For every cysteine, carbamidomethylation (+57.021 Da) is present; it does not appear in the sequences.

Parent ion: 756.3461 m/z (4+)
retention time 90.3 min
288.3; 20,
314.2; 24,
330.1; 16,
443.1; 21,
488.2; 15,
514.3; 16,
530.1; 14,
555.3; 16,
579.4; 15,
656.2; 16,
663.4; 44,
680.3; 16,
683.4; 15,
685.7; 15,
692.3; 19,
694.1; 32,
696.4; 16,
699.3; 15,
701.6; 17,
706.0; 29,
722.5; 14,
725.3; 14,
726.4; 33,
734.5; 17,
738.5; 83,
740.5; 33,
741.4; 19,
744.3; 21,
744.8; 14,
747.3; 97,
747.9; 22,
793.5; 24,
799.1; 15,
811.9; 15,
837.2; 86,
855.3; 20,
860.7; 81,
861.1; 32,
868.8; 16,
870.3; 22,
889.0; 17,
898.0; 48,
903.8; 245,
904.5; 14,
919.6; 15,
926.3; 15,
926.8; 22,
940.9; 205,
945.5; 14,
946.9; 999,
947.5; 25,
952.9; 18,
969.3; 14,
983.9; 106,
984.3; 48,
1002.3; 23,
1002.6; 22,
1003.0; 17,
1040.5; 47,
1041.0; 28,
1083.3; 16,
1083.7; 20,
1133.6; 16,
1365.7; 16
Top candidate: ALEEANEWLDDNQEAEKEDFEEKLK, 99%
Theoretical neutral mass: 3021.3727 Da
Mass error: -5.8 ppm
Matched intensity: 62%
Cleavages seen: 9 of 24
Protein's organism: Prymnesium parvum
Observed mass: 3021.355 Da
Annotation:
| m/z | ion |
|---|---|
| 793.5 | y6 |
| 747.9 | y12++ |
| 926.8 | y15++ |
| 983.9 | y16++ |
| 1040.5 | y17++ |
| 694.1 | y17+++ |
| 837.2 | y20+++ |
| 903.8 | y22+++ |
| 946.9 | y23+++ |
| 314.2 | b3 |
| 443.1 | b4 |
| 940.9 | y23-H2O+++ |
| 860.7 | y21+++ or y14-NH3++ |

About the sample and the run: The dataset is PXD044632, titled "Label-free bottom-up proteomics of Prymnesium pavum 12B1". The sample analysed here came from Prymnesium parvum. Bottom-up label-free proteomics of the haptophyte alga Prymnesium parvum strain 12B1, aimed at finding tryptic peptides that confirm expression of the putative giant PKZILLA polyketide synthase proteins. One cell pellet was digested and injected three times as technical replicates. Recorded for this sample: strain: 12B1; material: lyophilized cell pellet; extract: tryptic peptides (urea/SDS lysate). Proteins were cut into peptides with trypsin. Instrument: Orbitrap Fusion; fragmentation: CID. MS2 resolution: low (0.5 m/z tolerance).